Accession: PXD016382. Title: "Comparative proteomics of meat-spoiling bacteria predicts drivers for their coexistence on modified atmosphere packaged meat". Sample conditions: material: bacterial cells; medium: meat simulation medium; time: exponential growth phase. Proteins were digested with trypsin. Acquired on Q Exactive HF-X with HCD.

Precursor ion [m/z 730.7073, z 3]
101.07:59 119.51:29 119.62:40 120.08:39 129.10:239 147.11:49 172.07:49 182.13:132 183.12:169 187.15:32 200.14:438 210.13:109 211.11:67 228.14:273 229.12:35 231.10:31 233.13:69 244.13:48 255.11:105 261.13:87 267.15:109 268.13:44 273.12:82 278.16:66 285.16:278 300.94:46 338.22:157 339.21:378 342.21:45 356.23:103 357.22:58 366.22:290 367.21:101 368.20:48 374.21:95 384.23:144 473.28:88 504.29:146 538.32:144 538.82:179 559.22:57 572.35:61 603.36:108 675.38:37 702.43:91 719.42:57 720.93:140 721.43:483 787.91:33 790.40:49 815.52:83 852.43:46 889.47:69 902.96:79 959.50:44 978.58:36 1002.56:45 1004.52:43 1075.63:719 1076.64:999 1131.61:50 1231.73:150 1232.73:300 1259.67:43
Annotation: immonium Q (101.07), immonium F (120.08), y1-H2O (129.10), y1 (147.11), b2 (172.07), b3-H2O (255.11), y2-NH3 (261.13), b3 (273.12), y2 (278.16), b4-H2O (368.20), y3-NH3 (374.21), y4 (538.32), y5 (675.38), y13++ (787.91), y6 (790.40), y14++ (852.43), y7 (889.47), y15++ (902.96), y16++ (959.50), y8 (1002.56), y9 (1131.61), y10 (1259.67)
Suggested sequence: NGTLTEESVQEIVDHFIMK (0.90)
Precursor mass error: +14.9 ppm; Explained intensity: 18%; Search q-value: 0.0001; Order taken from the database: N1-G2, E7-V9, F16-I17